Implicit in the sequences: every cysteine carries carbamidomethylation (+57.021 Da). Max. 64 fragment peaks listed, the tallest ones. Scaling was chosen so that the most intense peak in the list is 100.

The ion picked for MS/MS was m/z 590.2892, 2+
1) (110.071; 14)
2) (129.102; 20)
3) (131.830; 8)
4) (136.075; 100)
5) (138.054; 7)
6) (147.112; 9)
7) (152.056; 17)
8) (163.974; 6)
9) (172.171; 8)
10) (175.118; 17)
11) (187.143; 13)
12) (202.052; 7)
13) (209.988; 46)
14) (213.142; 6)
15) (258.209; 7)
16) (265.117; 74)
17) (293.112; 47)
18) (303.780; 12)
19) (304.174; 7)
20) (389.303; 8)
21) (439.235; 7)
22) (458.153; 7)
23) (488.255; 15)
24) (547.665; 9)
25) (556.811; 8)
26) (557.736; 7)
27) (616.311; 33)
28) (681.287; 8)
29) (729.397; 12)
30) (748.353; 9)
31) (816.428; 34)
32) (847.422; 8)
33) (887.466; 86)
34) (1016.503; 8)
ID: YEASLQNAQR [high, 99%]
Modifications: none
Elemental formula: C49H78N16O18
Precursor error: -3.5 ppm
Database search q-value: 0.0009
Precursor neutral mass: 1178.564 Da
Annotated peaks:
  175.118 y1+
  488.255 y4+
  616.311 y5+
  729.397 y6+
  816.428 y7+
  887.466 y8+
  1016.503 y9+
  293.112 b2+
  265.117 a2+
  136.075 imm. Y

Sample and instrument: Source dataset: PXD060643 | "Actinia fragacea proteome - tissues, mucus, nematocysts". The sample was sourced from Actinia fragacea. Recorded for this sample: extract: SDT buffer protein extract, trypsin digest. Digestion protease: trypsin. Fragmentation by HCD; spectra measured on Q Exactive HF.